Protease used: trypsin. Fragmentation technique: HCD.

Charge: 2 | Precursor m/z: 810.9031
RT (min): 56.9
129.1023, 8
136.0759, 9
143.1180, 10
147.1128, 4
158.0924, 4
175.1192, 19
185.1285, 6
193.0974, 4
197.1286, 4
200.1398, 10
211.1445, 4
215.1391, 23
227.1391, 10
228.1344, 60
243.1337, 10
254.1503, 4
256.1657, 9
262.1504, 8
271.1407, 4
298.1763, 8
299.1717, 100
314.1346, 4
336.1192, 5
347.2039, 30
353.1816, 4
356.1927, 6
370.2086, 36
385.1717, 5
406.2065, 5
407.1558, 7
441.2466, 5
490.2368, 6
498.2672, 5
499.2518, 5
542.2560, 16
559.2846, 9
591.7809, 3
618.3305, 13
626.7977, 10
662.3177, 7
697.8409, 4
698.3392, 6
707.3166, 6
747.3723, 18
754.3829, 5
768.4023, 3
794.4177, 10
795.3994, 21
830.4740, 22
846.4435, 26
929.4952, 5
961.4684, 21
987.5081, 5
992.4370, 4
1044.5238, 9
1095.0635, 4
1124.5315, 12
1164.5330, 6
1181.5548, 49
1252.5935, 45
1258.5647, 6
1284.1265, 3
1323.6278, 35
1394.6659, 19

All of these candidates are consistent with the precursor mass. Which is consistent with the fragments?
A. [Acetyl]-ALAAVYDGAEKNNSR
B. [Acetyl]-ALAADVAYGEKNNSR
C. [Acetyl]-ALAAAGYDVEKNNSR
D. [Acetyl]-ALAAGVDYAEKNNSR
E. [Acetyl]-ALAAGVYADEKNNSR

Answer: C, [Acetyl]-ALAAAGYDVEKNNSR.

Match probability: 0.99
Marked peaks: 136.08 Imm-Y | 158.09 y1-17 | 175.12 y1 | 227.14 b2 | 256.17 internal LAA | 262.15 y2 | 271.14 internal AAAG | 298.18 b3 | 336.12 internal GYD | 407.16 internal AGYD | 490.24 y4 | 618.33 y5 | 626.80 y11^2 | 662.32 y12^2 | 697.84 y13^2 | 698.34 y13^2 iso1 | 747.37 y6 | 754.38 y14^2 | 846.44 y7 | 961.47 y8 | 1124.53 y9 | 1164.53 y10-17 | 1181.55 y10 | 1252.59 y11 | 1323.63 y12 | 1394.67 y13